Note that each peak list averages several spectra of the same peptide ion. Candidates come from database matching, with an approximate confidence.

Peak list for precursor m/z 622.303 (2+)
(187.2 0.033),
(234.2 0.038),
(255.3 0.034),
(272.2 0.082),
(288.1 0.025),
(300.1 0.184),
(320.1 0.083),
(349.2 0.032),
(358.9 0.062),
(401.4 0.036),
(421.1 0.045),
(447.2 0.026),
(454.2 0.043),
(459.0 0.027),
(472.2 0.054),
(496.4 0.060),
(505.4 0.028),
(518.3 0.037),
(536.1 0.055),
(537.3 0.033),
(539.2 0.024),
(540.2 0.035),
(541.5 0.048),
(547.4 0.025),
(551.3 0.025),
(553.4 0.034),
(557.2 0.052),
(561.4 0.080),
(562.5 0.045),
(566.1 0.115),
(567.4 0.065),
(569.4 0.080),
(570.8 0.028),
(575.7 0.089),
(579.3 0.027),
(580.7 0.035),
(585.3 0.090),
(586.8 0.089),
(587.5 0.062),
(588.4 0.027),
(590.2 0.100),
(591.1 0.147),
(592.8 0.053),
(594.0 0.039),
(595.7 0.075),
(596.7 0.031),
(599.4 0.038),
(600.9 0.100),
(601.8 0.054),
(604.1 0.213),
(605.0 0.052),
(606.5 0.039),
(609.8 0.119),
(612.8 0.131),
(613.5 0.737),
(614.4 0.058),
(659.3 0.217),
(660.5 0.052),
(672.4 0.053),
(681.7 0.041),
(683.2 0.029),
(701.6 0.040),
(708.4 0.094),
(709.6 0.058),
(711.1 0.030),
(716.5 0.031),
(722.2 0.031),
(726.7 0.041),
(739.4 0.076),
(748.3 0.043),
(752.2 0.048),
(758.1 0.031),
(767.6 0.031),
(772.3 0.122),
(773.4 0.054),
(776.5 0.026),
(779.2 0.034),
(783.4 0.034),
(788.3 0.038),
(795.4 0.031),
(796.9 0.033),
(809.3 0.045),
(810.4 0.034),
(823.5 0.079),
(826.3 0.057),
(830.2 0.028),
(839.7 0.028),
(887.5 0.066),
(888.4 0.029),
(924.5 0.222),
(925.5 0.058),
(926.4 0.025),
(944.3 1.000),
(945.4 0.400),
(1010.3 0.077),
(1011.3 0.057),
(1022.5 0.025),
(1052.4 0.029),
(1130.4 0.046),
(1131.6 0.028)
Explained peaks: 234.2: y2, 272.2: a2, 300.1: b2, 349.2: y3, 454.2: b4-H2O, 472.2: b4, 566.1: y9++, 585.3: b5, 613.5: p-H2O++, 659.3: y5, 748.3: b6, 772.3: y6, 773.4: y6 iso1, 944.3: y8, 945.4: y8 iso1, 1010.3: b8, 1011.3: b8 iso1, 1130.4: y9, 1131.6: y9 iso1
Suggested sequence: LWGDIYFDSK, 0.99
Modifications: none
Elemental formula: C60H82N12O17
Explained intensity: 44%
Source protein: Pre-mRNA-splicing factor cwf10 (cwf10, O94316)
Order not shown by the fragments: G3-D4, S9-K10

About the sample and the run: Organism(s): Schizosaccharomyces pombe. Ions fragmented via CID. MS2 resolution: low (0.5 m/z tolerance).